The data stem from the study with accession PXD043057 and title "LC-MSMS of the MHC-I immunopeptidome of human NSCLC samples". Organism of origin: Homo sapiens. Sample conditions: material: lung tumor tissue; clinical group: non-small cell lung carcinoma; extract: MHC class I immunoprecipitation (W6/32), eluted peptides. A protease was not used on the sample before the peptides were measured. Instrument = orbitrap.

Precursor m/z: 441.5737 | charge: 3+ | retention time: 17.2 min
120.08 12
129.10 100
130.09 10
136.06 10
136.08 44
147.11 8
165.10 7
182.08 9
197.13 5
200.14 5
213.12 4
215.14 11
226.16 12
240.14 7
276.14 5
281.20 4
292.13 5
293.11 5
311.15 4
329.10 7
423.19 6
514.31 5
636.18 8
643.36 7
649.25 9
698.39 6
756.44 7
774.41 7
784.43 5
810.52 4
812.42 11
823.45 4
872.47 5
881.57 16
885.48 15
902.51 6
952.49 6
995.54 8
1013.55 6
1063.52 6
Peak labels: immonium Y at 136.08, b7 at 885.48, y1 at 182.08, b2-18 at 240.14, y7 at 952.49, y2-18 at 292.13, internal-TRQK at 514.31, y2-17 at 293.11, y6 at 823.45
Best hit: KELETRQKQY (high, 90%)
Monoisotopic mass: 1321.6990 Da
Matched intensity: 24%
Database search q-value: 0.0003
From protein: Polyunsaturated fatty acid 5-lipoxygenase (ALOX5, P09917)
Position in protein: 134-143
Organism: Homo sapiens
Precursor neutral mass: 1321.699 Da
Order not shown by the fragments: K1-L3, T5-Q7, K8-Q9